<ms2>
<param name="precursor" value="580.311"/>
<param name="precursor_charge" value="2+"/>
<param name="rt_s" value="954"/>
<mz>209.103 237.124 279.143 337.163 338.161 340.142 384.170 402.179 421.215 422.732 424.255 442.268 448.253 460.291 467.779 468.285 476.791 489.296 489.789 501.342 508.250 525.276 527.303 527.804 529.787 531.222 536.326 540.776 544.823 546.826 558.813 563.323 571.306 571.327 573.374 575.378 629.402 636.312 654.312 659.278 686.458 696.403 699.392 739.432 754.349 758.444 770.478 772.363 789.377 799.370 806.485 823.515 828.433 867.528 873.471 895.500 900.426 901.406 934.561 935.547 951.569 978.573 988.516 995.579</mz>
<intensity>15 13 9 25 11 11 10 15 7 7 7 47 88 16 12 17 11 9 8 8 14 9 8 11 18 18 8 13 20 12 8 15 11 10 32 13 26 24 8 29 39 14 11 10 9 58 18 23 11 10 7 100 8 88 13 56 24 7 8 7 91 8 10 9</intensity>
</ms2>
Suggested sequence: TYHEQIQIK (0.99)
Mods: none; Chemical formula: C52H82N14O16; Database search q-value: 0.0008; Measured neutral mass: 1158.607 Da
Identified fragments: [(501.342, "y4"), (629.402, "y5"), (758.444, "y6"), (895.500, "y7"), (448.253, "y7++"), (529.787, "y8++"), (402.179, "b3"), (531.222, "b4"), (659.278, "b5"), (772.363, "b6"), (900.426, "b7"), (384.170, "b3-H2O"), (754.349, "b6-H2O"), (237.124, "a2"), (571.306, "precursor-H2O++"), (508.250, "int. HEQI")]
Probable co-eluting peptide: AHQHLLTAIR (2+, m/z 580.34): b2 209.103, b3 337.163, y4 460.291, y5 573.374, y6 686.458, y7 823.515

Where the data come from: Organism of origin: Adineta vaga. Conditions of this sample: material: whole animal soluble protein extract. Protein cleavage by trypsin. Spectra were acquired on timsTOF Pro.